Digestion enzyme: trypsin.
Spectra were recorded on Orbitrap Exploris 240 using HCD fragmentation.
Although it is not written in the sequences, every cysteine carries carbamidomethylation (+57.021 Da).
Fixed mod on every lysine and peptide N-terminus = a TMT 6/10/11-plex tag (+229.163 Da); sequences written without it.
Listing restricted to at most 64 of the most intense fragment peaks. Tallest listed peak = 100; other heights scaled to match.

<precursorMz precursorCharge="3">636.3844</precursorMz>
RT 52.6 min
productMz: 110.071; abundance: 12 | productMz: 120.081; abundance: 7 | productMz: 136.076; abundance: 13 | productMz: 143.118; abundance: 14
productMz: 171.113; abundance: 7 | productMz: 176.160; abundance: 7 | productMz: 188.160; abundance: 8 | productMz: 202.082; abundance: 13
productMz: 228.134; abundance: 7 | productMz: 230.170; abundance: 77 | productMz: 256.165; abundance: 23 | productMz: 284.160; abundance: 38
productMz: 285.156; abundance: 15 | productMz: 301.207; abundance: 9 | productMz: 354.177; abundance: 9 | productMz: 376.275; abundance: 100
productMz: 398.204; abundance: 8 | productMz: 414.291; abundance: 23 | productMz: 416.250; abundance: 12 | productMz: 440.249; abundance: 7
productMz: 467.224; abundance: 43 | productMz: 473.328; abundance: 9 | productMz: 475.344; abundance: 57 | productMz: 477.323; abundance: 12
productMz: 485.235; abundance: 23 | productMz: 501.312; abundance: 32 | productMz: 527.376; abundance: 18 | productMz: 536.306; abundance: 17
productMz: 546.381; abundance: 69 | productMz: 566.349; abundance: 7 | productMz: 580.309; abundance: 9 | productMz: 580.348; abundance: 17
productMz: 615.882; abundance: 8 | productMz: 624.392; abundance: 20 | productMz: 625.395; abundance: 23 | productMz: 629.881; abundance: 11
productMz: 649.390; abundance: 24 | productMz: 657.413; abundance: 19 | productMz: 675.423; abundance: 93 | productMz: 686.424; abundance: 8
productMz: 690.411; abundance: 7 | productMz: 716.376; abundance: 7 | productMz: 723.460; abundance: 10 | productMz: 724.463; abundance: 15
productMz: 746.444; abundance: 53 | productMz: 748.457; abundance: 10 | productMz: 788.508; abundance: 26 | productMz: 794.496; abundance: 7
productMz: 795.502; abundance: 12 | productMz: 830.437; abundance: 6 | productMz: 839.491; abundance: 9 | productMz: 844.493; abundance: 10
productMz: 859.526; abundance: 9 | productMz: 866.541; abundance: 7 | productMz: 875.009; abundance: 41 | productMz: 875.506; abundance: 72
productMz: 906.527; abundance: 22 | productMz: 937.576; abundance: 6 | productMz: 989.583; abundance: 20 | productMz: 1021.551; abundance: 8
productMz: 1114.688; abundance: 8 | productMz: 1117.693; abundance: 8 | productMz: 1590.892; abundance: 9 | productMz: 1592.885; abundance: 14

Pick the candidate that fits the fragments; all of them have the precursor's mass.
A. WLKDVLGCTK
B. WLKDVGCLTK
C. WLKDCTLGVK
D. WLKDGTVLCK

D, which is WLKDGTVLCK. Matching b and y ions: 7 for A, 7 for B, 7 for C and 12 for D.

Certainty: 0.99
Peak labels: {"376.275": "y1 +K", "536.306": "y2 +C", "649.390": "y3 +L", "748.457": "y4 +V", "906.527": "y6 +GT", "1021.551": "y7 +D", "746.444": "y9^2 +LK", "416.250": "b1 +W", "501.312": "b4^2 +LKD", "580.348": "b6^2 +GT", "629.881": "b7^2 +V", "686.424": "b8^2 +L", "230.170": "intact tag"}